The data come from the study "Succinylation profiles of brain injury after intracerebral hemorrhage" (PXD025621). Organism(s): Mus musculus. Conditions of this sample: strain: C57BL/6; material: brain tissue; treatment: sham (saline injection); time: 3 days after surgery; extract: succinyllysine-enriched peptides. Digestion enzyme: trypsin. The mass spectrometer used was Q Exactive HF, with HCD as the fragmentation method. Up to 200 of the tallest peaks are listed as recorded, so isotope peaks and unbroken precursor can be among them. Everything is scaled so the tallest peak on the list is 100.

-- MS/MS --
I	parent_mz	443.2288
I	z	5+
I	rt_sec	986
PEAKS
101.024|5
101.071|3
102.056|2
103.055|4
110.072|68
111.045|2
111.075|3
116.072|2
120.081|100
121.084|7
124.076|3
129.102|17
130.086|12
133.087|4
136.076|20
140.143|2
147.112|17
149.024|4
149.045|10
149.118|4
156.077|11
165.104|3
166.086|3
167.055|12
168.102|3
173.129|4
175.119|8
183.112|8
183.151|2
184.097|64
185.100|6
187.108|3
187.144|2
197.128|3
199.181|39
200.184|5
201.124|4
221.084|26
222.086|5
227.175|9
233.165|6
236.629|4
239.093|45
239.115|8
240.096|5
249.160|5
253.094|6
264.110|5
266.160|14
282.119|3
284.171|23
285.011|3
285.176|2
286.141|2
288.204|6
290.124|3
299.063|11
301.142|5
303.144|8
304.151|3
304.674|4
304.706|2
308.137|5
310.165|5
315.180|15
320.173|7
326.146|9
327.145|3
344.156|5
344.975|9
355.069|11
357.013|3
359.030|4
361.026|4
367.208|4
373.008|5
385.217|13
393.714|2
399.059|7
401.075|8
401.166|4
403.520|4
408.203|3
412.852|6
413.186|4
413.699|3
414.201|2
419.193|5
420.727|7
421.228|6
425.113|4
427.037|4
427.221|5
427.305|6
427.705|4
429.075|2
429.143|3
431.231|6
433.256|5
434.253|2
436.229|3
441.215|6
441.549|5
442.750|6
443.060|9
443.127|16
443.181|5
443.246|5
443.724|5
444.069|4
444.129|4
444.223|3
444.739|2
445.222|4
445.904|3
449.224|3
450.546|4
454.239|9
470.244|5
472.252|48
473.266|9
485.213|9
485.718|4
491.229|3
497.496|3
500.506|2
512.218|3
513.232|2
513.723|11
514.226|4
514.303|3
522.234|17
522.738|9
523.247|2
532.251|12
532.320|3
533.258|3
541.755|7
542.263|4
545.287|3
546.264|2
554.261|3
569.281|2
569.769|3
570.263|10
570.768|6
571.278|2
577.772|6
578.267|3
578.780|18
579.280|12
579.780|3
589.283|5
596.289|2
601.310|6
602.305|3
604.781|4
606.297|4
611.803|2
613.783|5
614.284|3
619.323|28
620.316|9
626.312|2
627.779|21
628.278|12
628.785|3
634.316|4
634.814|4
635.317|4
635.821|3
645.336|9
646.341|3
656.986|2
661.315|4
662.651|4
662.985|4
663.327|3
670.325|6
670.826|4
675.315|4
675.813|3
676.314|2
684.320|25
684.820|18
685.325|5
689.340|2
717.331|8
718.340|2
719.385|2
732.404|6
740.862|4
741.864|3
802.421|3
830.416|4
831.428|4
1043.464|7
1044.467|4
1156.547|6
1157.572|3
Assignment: ILYRPDGQHDGK[Succinyl]LFSTHK, good, 90%
Molecular formula: C99H150N28O30 | Calculated mass: 2211.1073 Da | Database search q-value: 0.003 | Source protein: Contactin-1 (Cntn1, P12960) | Precursor neutral mass: 2211.108 Da | Order not shown by the fragments: Y3-K12
Annotated peaks: {"120.08": "Imm-F", "110.07": "Imm-H", "472.25": "y4", "199.18": "a2", "619.32": "y5", "284.17": "y2", "136.08": "Imm-Y", "147.11": "y1", "129.10": "y1-H2O", "266.16": "y2-H2O", "385.22": "y3", "130.09": "y1-NH3", "532.25": "int YRPD", "227.18": "b2", "326.15": "int STH", "454.24": "y4-H2O", "121.08": "Imm-F M+1", "601.31": "y5-H2O", "732.40": "y6", "433.26": "int LYR", "310.17": "y5^2+", "589.28": "b10-H2O^2+", "200.18": "a2 M+1", "308.14": "int STH-H2O", "401.17": "int DGK[Succinyl]", "662.65": "y16^3+", "236.63": "y4^2+", "367.21": "y3-H2O", "662.99": "y16^3+ M+1", "740.86": "b12^2+", "533.26": "int YRPD M+1", "111.08": "Imm-H M+1", "101.07": "Imm-Q", "689.34": "b17^3+", "626.31": "y10-H2O^2+", "285.18": "y2 M+1"}